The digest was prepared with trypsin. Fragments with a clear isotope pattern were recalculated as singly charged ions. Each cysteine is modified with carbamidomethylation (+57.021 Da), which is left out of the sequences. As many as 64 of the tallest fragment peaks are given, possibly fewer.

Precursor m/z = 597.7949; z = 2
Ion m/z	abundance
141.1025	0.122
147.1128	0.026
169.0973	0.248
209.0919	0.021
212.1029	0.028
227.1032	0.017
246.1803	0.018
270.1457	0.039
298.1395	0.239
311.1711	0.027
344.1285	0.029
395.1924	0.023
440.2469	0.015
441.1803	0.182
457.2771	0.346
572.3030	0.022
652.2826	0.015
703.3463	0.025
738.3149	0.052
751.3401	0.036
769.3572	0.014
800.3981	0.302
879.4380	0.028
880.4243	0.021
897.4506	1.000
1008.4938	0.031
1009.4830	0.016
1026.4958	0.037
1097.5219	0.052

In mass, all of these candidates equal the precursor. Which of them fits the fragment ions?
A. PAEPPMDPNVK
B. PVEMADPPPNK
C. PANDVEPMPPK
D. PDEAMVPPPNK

Best fit: A
b and y ions with a match: 13 for A, 2 for B, 4 for C and 2 for D.

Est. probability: 99%
Interpreted peaks: {"147.1128": "y1 +K", "246.1803": "y2 +V", "457.2771": "y4 +PN", "572.3030": "y5 +D", "703.3463": "y6 +M", "800.3981": "y7 +P", "897.4506": "y8 +P", "1026.4958": "y9 +E", "1097.5219": "y10 +A", "169.0973": "b2 +PA", "298.1395": "b3 +E", "395.1924": "b4 +P", "738.3149": "b7 +PMD", "440.2469": "y4-NH3", "879.4380": "y8-H2O", "880.4243": "y8-NH3", "141.1025": "a2", "270.1457": "a3", "209.0919": "int. EP-H2O", "212.1029": "int. PN", "227.1032": "int. EP", "311.1711": "int. PNV", "344.1285": "int. PMD", "441.1803": "int. PPMD"}